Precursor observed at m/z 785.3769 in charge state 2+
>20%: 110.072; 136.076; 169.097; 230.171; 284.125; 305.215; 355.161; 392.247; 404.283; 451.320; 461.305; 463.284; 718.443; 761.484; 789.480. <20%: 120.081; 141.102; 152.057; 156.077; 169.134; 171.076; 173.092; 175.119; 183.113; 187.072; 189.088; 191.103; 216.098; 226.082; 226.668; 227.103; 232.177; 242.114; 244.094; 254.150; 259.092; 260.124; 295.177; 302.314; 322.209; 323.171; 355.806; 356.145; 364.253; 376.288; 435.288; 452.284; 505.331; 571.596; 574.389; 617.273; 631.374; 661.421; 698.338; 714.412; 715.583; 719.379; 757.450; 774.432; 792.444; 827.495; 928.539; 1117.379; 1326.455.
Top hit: [+304.2071]-VGLSGAPADAC[+45.9877]STA
ID confidence: 99%
Other possibilities: none close
Modifications: a TMTpro tag on the N-terminus and methylthio (MMTS) blocking on C11
Molecular formula: C58[13C]7H109N15[15N]2O23S2
Backbone bonds with an ion: 7 of 13
Residues the ladder does not order: P7-S12, T13-A14
Peak assignments: y2-H2O = 173.092 | y2 = 191.103 | SGA internal = 216.098 | y3-H2O = 260.124 | PAD internal = 284.125 | cleaved tag = 305.215 | APAD internal = 355.161 | a1 = 376.288 | b1 = 404.283 | b2 = 461.305 | b3 = 574.389 | b4 = 661.421 | b5 = 718.443 | a6 = 761.484 | b6 = 789.480

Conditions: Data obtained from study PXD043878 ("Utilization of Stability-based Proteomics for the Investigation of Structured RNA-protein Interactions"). Origin (species): Homo sapiens. Conditions of this sample: strain: LNCaP; material: nuclear lysate. Protease used: trypsin. Instrument: Orbitrap Exploris 480; fragmentation: HCD.